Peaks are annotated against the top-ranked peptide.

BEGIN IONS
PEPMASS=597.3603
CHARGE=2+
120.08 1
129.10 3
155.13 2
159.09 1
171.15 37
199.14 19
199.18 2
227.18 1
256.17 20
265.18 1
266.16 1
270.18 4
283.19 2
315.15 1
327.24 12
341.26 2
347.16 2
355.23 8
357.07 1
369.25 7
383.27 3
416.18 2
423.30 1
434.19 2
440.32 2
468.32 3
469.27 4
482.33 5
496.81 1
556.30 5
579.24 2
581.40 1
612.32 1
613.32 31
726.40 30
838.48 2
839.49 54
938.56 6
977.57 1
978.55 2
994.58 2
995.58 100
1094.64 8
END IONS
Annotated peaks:
y1: 155.13
W immonium: 159.09
a2: 171.15
b2: 199.14
internal LL-CO: 199.18
internal LL: 227.18
b3: 256.17
y2-H2O: 265.18
y2-NH3: 266.16
internal GVL: 270.18
y2: 283.19
internal WQ: 315.15
a4: 327.24
b4: 355.23
internal VGVL: 369.25
internal GVLL: 383.27
a5: 440.32
b5: 468.32
y3: 469.27
y4: 556.30
b6: 581.40
y5: 613.32
y6: 726.40
y7: 839.49
y8: 938.56
y9-H2O: 977.57
y9-NH3: 978.55
y9: 995.58
y10: 1094.64
Proposed peptide: VVGVLLGSWQK(+8.01), probability 99%
PTMs: a heavy SILAC label on K11
Chemical formula: C50[13C]6H92N12[15N]2O14
Precursor mass error: +0.1 ppm
Matched intensity: 93%
Cleavages seen: 10 of 10
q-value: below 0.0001
Protein: 26S proteasome non-ATPase regulatory subunit 7 (PSMD7, P51665)
Taxon: Homo sapiens

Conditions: Sample origin: Homo sapiens. Jurkat-PD-1-OST cells mixed with SILAC heavy (Lys8/Arg10) Raji cells plus SEE, lysed in n-dodecyl-β-maltoside, Strep-Tactin affinity purification, trypsin digestion; Orbitrap Fusion Lumos HCD data-dependent acquisition. Experimental condition: strain: Jurkat T cells with heavy-labelled Raji B cells; material: PD-1-OST affinity-purified complexes from cell lysate; extract: Strep-Tactin affinity purification. Protease used: trypsin. Mass spectrometer: Orbitrap Fusion Lumos. Where isotope peaks gave a fragment's charge, it was converted to its singly charged m/z.